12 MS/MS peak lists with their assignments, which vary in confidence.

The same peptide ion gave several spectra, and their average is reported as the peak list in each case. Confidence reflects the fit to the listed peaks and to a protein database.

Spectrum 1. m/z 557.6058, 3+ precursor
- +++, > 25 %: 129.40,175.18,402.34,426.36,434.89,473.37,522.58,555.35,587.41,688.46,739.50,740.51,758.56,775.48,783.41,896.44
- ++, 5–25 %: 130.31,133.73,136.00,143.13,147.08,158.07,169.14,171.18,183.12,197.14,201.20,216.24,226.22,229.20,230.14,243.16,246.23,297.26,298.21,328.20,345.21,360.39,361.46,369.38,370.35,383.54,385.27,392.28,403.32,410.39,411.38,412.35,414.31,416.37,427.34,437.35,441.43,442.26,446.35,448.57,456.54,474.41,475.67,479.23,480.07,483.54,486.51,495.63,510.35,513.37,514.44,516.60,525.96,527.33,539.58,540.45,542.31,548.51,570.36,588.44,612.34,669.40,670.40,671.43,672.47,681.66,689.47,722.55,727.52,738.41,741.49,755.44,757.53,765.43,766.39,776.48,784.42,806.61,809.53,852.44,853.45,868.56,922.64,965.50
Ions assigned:
| m/z | ion |
|---|---|
| 175.18 | y1 |
| 345.21 | y3 |
| 402.34 | y4 |
| 473.37 | y5 |
| 587.41 | y6 |
| 688.46 | y7 |
| 775.48 | y8 |
| 442.26 | b4 |
| 555.35 | b5 |
| 612.34 | b6 |
| 669.40 | b7 |
| 783.41 | b8 |
| 392.28 | b8++ |
| 896.44 | b9 |
| 385.27 | y4-NH3 |
| 570.36 | y6-NH3 |
| 671.43 | y7-NH3 |
| 403.32 | y4 isotope |
| 474.41 | y5 isotope |
| 588.44 | y6 isotope |
| 689.47 | y7 isotope |
| 776.48 | y8 isotope |
| 784.42 | b8 isotope |
Rank 1: GSC[Carbamidomethyl]HIGGNISTNAGGLR 99%
Modifications: carbamidomethylation on C3
Molecular formula: C66H111N25O24S
Calculated monoisotopic mass: 1669.7955 Da
Backbone bonds with an ion: 12 of 16

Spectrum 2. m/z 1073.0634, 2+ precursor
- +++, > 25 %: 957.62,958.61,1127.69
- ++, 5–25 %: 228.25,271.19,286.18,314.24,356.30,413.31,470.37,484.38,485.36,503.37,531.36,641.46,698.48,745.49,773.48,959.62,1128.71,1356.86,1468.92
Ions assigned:
| m/z | ion |
|---|---|
| 957.62 | y8 |
| 1127.69 | y10 |
| 1468.92 | y13 |
| 356.30 | y3-H2O |
| 484.38 | y4-H2O |
| 485.36 | y4-NH3 |
| 773.48 | b8-NH3 |
| 958.61 | y8 isotope |
| 1128.71 | y10 isotope |
Rank 1: GAFAAQMIDLGLPQMVQNLK 60%

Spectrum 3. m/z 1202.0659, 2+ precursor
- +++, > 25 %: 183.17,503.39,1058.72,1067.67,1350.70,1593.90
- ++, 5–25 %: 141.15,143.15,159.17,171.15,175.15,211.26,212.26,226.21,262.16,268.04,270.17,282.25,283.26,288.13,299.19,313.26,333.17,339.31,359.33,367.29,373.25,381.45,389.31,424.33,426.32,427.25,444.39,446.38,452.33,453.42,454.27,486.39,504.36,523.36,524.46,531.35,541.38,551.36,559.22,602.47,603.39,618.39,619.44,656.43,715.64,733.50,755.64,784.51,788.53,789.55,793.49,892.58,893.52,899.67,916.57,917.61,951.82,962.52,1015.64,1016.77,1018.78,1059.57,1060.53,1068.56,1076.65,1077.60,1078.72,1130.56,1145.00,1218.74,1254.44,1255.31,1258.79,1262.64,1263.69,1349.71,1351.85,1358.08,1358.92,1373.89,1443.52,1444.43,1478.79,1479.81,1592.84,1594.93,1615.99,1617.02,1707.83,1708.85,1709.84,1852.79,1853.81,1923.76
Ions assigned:
| m/z | ion |
|---|---|
| 175.15 | y1 |
| 262.16 | y2 |
| 333.17 | y3 |
| 446.38 | y4 |
| 503.39 | y5 |
| 618.39 | y6 |
| 788.53 | y8 |
| 917.61 | y9 |
| 1077.60 | y10 |
| 1263.69 | y11 |
| 1350.70 | y12 |
| 1479.81 | y13 |
| 1593.90 | y14 |
| 1708.85 | y15 |
| 1852.79 | y17 |
| 1923.76 | y18 |
| 962.52 | y18++ |
| 1067.67 | y20++ |
| 171.15 | b2 |
| 270.17 | b3 |
| 367.29 | b4 |
| 551.36 | b6 |
| 486.39 | y5-NH3 |
| 899.67 | y9-H2O |
| 1058.72 | y20-H2O++ |
| 793.49 | b9-NH3 |
| 143.15 | a2 |
| 339.31 | a4 |
| 452.33 | a5 |
| 523.36 | a6 |
| 159.17 | imm(W) |
| 504.36 | y5 isotope |
| 1078.72 | y10 isotope |
| 1351.85 | y12 isotope |
| 1594.93 | y14 isotope |
| 1709.84 | y15 isotope |
| 1853.81 | y17 isotope |
Rank 1: GLVPLAGSN[Deamidated]NESWC[Carbamidomethyl]Q[Deamidated]GLDGLASR 40%; GLVPLAGSN[Deamidated]N[Deamidated]ESWC[Carbamidomethyl]QGLDGLASR 40%; GLVPLAGSNN[Deamidated]ESWC[Carbamidomethyl]Q[Deamidated]GLDGLASR 15%

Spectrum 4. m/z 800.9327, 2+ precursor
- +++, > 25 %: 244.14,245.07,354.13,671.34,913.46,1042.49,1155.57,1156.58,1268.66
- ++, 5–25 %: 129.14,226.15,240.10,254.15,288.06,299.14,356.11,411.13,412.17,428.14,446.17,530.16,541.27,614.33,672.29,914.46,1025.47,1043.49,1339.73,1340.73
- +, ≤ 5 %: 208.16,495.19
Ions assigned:
| m/z | ion |
|---|---|
| 244.14 | y2 |
| 614.33 | y5 |
| 671.34 | y6 |
| 913.46 | y8 |
| 1042.49 | y9 |
| 1155.57 | y10 |
| 1268.66 | y11 |
| 1339.73 | y12 |
| 446.17 | b4 |
| 129.14 | y1-H2O |
| 226.15 | y2-H2O |
| 354.13 | y3-H2O |
| 1025.47 | y9-NH3 |
| 428.14 | b4-H2O |
| 541.27 | b5-H2O |
| 672.29 | y6 isotope |
| 914.46 | y8 isotope |
| 1043.49 | y9 isotope |
| 1156.58 | y10 isotope |
| 1340.73 | y12 isotope |
Rank 1: FNAILEELGIEQPK 99%
Modifications: none
Molecular formula: C73H117N17O23
Calculated monoisotopic mass: 1599.8508 Da
Backbone bonds with an ion: 8 of 13

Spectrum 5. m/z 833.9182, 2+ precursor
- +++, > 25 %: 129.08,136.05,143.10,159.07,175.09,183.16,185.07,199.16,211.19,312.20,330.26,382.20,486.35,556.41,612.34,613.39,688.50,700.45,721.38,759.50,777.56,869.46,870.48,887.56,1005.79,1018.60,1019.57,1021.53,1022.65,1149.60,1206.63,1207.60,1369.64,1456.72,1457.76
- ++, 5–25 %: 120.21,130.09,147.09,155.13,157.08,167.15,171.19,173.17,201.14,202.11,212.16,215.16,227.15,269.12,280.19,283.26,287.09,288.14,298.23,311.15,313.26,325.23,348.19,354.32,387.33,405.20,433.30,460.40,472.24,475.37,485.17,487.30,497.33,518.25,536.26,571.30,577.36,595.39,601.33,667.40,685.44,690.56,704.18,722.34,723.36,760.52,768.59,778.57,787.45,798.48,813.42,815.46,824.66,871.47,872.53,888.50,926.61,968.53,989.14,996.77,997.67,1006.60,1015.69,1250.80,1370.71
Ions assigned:
| m/z | ion |
|---|---|
| 175.09 | y1 |
| 288.14 | y2 |
| 387.33 | y3 |
| 486.35 | y4 |
| 601.33 | y5 |
| 688.50 | y6 |
| 759.50 | y7 |
| 887.56 | y8 |
| 1018.60 | y9 |
| 1149.60 | y10 |
| 1206.63 | y11 |
| 1369.64 | y12 |
| 685.44 | y12++ |
| 1456.72 | y13 |
| 777.56 | y14++ |
| 211.19 | b2 |
| 298.23 | b3 |
| 518.25 | b5 |
| 157.08 | y1-H2O |
| 280.19 | b3-H2O |
| 183.16 | a2 |
| 433.30 | a4 |
| 136.05 | imm(Y) |
| 487.30 | y4 isotope |
| 760.52 | y7 isotope |
| 888.50 | y8 isotope |
| 1019.57 | y9 isotope |
| 1207.60 | y11 isotope |
| 1370.71 | y12 isotope |
| 1457.76 | y13 isotope |
Rank 1: IPSYGMMQASDVVIR 99%
Modifications: none
Molecular formula: C72H119N19O22S2
Calculated monoisotopic mass: 1665.8218 Da
Backbone bonds with an ion: 14 of 14

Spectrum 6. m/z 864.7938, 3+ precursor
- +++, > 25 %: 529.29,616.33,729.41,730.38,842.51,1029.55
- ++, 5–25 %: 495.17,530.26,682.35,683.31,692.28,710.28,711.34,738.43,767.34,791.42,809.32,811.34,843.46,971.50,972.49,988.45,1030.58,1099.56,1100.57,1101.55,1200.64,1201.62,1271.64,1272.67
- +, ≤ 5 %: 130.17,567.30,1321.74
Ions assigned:
| m/z | ion |
|---|---|
| 529.29 | y5 |
| 616.33 | y6 |
| 729.41 | y7 |
| 842.51 | y8 |
| 971.50 | y9 |
| 1099.56 | y11 |
| 1200.64 | y12 |
| 1271.64 | y13 |
| 710.28 | b7 |
| 809.32 | b8 |
| 1321.74 | b13 |
| 811.34 | b17++ |
| 692.28 | b7-H2O |
| 791.42 | b8-H2O |
| 738.43 | b15-H2O++ |
| 682.35 | a7 |
| 530.26 | y5 isotope |
| 730.38 | y7 isotope |
| 843.46 | y8 isotope |
| 972.49 | y9 isotope |
| 1100.57 | y11 isotope |
| 1201.62 | y12 isotope |
| 1272.67 | y13 isotope |
Rank 1: GYFGN[Deamidated]GIVLTNALATAGELLSAPVSR 90%
Modifications: deamidation on N5
Molecular formula: C116H186N30O37
Calculated monoisotopic mass: 2591.3595 Da
Backbone bonds with an ion: 10 of 25

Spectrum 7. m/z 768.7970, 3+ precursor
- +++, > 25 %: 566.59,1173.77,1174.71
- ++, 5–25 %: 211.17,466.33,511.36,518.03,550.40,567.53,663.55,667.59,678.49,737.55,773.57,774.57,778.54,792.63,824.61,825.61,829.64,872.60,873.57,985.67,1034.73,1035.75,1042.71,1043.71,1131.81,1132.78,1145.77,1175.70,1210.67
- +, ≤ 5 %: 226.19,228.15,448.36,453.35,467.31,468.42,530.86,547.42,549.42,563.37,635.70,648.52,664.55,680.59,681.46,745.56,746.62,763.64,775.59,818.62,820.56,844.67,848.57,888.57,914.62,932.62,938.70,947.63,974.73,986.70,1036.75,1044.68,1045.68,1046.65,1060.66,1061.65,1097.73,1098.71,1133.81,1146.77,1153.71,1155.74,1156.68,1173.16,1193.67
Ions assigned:
| m/z | ion |
|---|---|
| 737.55 | y7 |
| 824.61 | y8 |
| 1034.73 | y10 |
| 518.03 | y10++ |
| 1131.81 | y11 |
| 566.59 | y11++ |
| 226.19 | b2 |
| 678.49 | b6 |
| 888.57 | b8 |
| 985.67 | b9 |
| 1042.71 | b10 |
| 1173.77 | b11 |
| 648.52 | y6-H2O |
| 547.42 | b5-H2O |
| 773.57 | b7-H2O |
| 1155.74 | b11-H2O |
| 825.61 | y8 isotope |
| 986.70 | b9 isotope |
| 1035.75 | y10 isotope |
| 1043.71 | b10 isotope |
| 1132.78 | y11 isotope |
| 1174.71 | b11 isotope |
Rank 1: KPPIEILPPGMPPLSAPPIVIK 90%
Modifications: none
Molecular formula: C111H186N24O26S
Calculated monoisotopic mass: 2303.3691 Da
Backbone bonds with an ion: 9 of 21

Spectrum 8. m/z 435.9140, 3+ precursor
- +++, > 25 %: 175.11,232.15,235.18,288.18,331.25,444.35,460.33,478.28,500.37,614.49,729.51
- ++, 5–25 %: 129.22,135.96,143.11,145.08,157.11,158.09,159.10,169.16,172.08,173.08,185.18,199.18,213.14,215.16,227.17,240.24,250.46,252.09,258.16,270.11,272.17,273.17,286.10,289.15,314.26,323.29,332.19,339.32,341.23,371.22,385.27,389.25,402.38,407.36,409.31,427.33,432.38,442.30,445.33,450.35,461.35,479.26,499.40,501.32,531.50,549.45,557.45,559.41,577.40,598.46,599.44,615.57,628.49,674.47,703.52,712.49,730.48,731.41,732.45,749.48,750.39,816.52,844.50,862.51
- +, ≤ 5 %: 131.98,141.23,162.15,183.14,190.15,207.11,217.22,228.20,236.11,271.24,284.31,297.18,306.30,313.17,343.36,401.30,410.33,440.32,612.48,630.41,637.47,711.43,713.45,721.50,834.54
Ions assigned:
| m/z | ion |
|---|---|
| 175.11 | y1 |
| 232.15 | y2 |
| 331.25 | y3 |
| 444.35 | y4 |
| 557.45 | y5 |
| 614.49 | y6 |
| 729.51 | y7 |
| 450.35 | y9++ |
| 235.18 | b2 |
| 306.30 | b3 |
| 478.28 | b5 |
| 577.40 | b6 |
| 749.48 | b8 |
| 862.51 | b9 |
| 215.16 | y2-NH3 |
| 314.26 | y3-NH3 |
| 427.33 | y4-NH3 |
| 712.49 | y7-NH3 |
| 288.18 | b3-H2O |
| 389.25 | b4-H2O |
| 460.33 | b5-H2O |
| 731.41 | b8-H2O |
| 844.50 | b9-H2O |
| 445.33 | y4 isotope |
| 461.35 | b5-H2O isotope |
| 479.26 | b5 isotope |
| 615.57 | y6 isotope |
| 713.45 | y7-NH3 isotope |
| 730.48 | y7 isotope |
| 732.45 | b8-H2O isotope |
| 750.39 | b8 isotope |
Rank 1: HPATAVN[Deamidated]GLLVGR 99%
Modifications: deamidation on N7
Molecular formula: C57H96N18O17
Calculated monoisotopic mass: 1304.7201 Da
Backbone bonds with an ion: 11 of 12

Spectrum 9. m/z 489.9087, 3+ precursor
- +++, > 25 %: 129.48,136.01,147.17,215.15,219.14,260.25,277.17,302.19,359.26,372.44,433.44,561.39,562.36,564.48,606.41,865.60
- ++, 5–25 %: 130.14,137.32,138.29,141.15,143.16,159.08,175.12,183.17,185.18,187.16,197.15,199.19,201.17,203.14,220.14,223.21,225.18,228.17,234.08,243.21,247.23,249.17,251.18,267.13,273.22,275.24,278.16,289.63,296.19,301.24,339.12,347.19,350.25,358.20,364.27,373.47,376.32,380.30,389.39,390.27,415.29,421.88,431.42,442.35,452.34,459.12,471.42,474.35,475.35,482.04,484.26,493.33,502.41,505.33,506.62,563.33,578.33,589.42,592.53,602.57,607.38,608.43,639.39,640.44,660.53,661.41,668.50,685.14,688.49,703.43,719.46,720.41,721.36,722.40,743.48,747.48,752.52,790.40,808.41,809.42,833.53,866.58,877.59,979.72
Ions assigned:
| m/z | ion |
|---|---|
| 147.17 | y1 |
| 260.25 | y2 |
| 359.26 | y3 |
| 474.35 | y4 |
| 561.39 | y5 |
| 660.53 | y6 |
| 747.48 | y7 |
| 505.33 | y9++ |
| 159.08 | b2 |
| 296.19 | b3 |
| 606.41 | b5 |
| 721.36 | b6 |
| 808.41 | b7 |
| 130.14 | y1-NH3 |
| 243.21 | y2-NH3 |
| 141.15 | b2-H2O |
| 790.40 | b7-H2O |
| 136.01 | imm(Y) |
| 562.36 | y5 isotope |
| 607.38 | b5 isotope |
| 722.40 | b6 isotope |
| 809.42 | b7 isotope |
Rank 1: GTHYFDSVSDVLK 99%
Modifications: none
Molecular formula: C66H98N16O22
Calculated monoisotopic mass: 1466.7042 Da
Backbone bonds with an ion: 11 of 12

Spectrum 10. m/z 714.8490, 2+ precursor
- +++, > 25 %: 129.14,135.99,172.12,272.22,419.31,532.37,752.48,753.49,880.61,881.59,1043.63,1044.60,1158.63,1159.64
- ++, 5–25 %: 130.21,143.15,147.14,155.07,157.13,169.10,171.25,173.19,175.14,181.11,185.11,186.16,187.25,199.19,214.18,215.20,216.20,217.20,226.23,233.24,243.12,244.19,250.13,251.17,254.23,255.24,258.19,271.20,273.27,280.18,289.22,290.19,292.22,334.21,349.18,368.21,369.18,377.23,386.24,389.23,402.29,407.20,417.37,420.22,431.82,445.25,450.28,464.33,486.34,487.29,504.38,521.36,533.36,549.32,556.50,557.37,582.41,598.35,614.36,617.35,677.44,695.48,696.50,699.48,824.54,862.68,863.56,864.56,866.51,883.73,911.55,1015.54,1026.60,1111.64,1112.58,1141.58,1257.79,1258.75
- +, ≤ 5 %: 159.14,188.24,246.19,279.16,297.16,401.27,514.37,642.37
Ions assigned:
| m/z | ion |
|---|---|
| 175.14 | y1 |
| 272.22 | y2 |
| 419.31 | y3 |
| 532.37 | y4 |
| 695.48 | y5 |
| 752.48 | y6 |
| 880.61 | y7 |
| 1043.63 | y8 |
| 1158.63 | y9 |
| 1257.79 | y10 |
| 172.12 | b2 |
| 271.20 | b3 |
| 386.24 | b4 |
| 549.32 | b5 |
| 157.13 | y1-H2O |
| 255.24 | y2-NH3 |
| 401.27 | y3-H2O |
| 402.29 | y3-NH3 |
| 514.37 | y4-H2O |
| 863.56 | y7-NH3 |
| 1026.60 | y8-NH3 |
| 1141.58 | y9-NH3 |
| 155.07 | b2-NH3 |
| 368.21 | b4-H2O |
| 369.18 | b4-NH3 |
| 243.12 | a3 |
| 521.36 | a5 |
| 254.23 | y2-H2O or b3-NH3 |
| 135.99 | imm(Y) |
| 420.22 | y3 isotope |
| 533.36 | y4 isotope |
| 696.50 | y5 isotope |
| 753.49 | y6 isotope |
| 864.56 | y7-NH3 isotope |
| 881.59 | y7 isotope |
| 1044.60 | y8 isotope |
| 1159.64 | y9 isotope |
| 1258.75 | y10 isotope |
Rank 1: GNVDYQGYIFPR 99%
Modifications: none
Molecular formula: C66H93N17O19
Calculated monoisotopic mass: 1427.6834 Da
Backbone bonds with an ion: 10 of 11

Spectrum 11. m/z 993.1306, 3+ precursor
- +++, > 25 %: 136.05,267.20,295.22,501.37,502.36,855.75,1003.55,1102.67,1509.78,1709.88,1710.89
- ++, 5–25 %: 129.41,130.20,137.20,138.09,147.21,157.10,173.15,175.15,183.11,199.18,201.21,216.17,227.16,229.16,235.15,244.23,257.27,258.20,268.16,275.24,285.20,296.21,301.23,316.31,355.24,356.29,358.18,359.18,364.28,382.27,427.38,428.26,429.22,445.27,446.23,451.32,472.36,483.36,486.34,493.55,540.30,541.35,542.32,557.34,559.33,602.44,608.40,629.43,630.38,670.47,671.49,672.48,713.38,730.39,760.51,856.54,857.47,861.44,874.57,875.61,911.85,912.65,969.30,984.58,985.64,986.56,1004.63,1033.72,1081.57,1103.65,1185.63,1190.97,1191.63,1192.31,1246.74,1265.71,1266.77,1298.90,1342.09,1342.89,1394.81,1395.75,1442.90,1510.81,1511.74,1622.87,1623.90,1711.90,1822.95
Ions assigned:
| m/z | ion |
|---|---|
| 147.21 | y1 |
| 275.24 | y2 |
| 501.37 | y4 |
| 629.43 | y5 |
| 760.51 | y6 |
| 874.57 | y7 |
| 1003.55 | y8 |
| 1102.67 | y9 |
| 1265.71 | y10 |
| 1394.81 | y11 |
| 1509.78 | y12 |
| 1622.87 | y13 |
| 1709.88 | y14 |
| 855.75 | y14++ |
| 1822.95 | y15 |
| 1298.90 | y22++ |
| 1342.09 | y23++ |
| 295.22 | b2 |
| 382.27 | b3 |
| 257.27 | y2-H2O |
| 258.20 | y2-NH3 |
| 483.36 | y4-H2O |
| 364.28 | b3-H2O |
| 451.32 | b4-H2O |
| 267.20 | a2 |
| 136.05 | imm(Y) |
| 502.36 | y4 isotope |
| 630.38 | y5 isotope |
| 875.61 | y7 isotope |
| 1004.63 | y8 isotope |
| 1103.65 | y9 isotope |
| 1266.77 | y10 isotope |
| 1395.75 | y11 isotope |
| 1510.81 | y12 isotope |
| 1623.90 | y13 isotope |
| 1710.89 | y14 isotope |
Rank 1: FFSSQSNN[Deamidated]ELISLDEYVENMKPEQK 45%; FFSSQSN[Deamidated]NELISLDEYVENMKPEQK 40%; FFSSQ[Deamidated]SNNELISLDEYVENMKPEQK 10%

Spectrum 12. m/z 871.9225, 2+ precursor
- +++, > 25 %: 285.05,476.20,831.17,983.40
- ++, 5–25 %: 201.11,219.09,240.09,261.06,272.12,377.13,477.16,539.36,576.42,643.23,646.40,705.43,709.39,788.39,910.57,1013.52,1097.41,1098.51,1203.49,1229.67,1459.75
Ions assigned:
| m/z | ion |
|---|---|
| 476.20 | y4 |
| 646.40 | y6 |
| 1229.67 | y11 |
| 285.05 | b2 |
| 643.23 | b5 |
| 983.40 | b8 |
| 1097.41 | b9 |
| 477.16 | y4 isotope |
| 1098.51 | b9 isotope |
Rank 1: HM[Oxidation]NDENILNAVSIEK 90%
Modifications: oxidation on M2
Molecular formula: C72H119N21O27S
Calculated monoisotopic mass: 1741.8305 Da
Backbone bonds with an ion: 6 of 14

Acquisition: Species: Zea mays. MS2 fragmentation method: HCD. MS2 resolution: low (0.5 m/z tolerance).